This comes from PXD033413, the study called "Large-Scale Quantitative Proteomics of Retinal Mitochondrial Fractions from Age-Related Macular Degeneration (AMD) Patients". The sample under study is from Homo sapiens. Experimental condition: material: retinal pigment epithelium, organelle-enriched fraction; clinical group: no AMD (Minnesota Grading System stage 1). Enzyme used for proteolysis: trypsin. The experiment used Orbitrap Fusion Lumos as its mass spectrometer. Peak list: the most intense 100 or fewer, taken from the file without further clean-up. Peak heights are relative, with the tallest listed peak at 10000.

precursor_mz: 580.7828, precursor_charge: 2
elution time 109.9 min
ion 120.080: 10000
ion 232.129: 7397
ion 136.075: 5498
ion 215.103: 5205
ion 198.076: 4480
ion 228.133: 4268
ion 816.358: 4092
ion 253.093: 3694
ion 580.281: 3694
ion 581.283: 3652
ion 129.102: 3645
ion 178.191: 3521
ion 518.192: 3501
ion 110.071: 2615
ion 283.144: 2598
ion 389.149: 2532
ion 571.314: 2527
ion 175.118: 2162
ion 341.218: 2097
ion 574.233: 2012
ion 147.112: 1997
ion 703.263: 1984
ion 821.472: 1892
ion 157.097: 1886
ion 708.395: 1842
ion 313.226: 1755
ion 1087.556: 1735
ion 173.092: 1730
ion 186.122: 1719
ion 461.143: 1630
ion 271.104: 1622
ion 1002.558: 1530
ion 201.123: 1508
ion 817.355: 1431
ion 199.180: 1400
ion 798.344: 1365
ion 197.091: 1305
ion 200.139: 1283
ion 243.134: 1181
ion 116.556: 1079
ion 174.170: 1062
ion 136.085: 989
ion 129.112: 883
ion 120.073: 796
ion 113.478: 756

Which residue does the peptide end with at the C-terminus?
Valine [V].

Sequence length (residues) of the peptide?
Peptide length = 10 residues.

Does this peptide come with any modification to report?
Yes, this peptide carries carbamidomethylation on C3.

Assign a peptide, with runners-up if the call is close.
GQC[Carbamidomethyl]DLELINV, probability 0.99

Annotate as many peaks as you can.
232.129 y2+; 215.103 y2-NH3+; 816.358 b7+; 518.192 int. C[Carbamidomethyl]DLE; 389.149 int. C[Carbamidomethyl]DL; 341.218 int. LIN; 574.233 b5+; 703.263 b6+; 461.143 b4+; 817.355 b7+ isotope; 798.344 b7-H2O+